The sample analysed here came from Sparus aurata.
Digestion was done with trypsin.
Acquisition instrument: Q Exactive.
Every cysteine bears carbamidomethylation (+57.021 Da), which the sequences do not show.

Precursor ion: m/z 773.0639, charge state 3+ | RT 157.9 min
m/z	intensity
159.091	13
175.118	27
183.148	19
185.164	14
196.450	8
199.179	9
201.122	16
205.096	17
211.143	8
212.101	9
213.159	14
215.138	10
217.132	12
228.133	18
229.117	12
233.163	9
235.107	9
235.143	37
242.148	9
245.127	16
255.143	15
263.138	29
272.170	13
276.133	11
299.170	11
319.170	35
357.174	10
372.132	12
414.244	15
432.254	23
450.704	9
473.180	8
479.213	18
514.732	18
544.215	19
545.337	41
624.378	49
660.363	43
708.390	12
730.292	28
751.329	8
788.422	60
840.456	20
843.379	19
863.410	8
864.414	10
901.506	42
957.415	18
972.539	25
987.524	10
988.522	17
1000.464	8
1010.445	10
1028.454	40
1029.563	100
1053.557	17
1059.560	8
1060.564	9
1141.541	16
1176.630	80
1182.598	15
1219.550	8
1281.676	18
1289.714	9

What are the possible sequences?
PNCTAWLGGAIFGALQDILGSR (confidence 0.99)

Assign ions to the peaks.
175.118 y1, 319.170 y3, 432.254 y4, 545.337 y5, 660.363 y6, 788.422 y7, 901.506 y8, 972.539 y9, 1029.563 y10, 1176.630 y11, 1289.714 y12, 212.101 b2, 372.132 b3, 473.180 b4, 544.215 b5, 730.292 b6, 843.379 b7, 957.415 b9, 1028.454 b10, 1141.541 b11, 414.244 y4-H2O, 1010.445 b10-H2O, 1000.464 a10, 201.122 DI-CO internal, 205.096 FG internal, 228.133 LGG internal, 229.117 DI internal, 242.148 LQ internal, 276.133 FGA internal, 299.170 LGGA internal, 357.174 LQD internal, 159.091 imm W